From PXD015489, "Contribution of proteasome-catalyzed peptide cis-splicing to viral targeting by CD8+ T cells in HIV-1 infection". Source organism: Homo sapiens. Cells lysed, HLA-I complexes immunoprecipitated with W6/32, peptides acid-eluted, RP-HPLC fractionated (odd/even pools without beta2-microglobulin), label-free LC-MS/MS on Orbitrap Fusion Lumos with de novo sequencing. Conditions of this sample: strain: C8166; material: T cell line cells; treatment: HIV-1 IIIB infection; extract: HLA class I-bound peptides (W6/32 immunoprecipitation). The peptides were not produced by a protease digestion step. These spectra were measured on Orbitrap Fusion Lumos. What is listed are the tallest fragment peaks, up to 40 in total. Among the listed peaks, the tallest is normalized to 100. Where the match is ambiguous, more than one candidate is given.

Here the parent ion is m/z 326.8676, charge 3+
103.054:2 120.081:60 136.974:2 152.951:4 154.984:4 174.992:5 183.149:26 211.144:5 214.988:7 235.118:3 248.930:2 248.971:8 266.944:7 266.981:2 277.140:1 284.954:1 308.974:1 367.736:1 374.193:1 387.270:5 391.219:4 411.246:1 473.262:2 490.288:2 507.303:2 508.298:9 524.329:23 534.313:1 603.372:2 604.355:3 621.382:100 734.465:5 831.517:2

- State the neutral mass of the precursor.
  977.581 Da, obtained as 3 × (m/z − 1.00728).

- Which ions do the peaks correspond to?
  120.081	imm. F
183.149	internal PL-CO
211.144	internal PL
235.118	internal PH
367.736	y6++
387.270	y3+
391.219	internal PHR
490.288	internal PHRV
507.303	y4-NH3+
524.329	y4+
604.355	y5-NH3+
621.382	y5+
734.465	y6+
831.517	y7+

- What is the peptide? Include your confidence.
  {"FPLPHRVL": "99%"}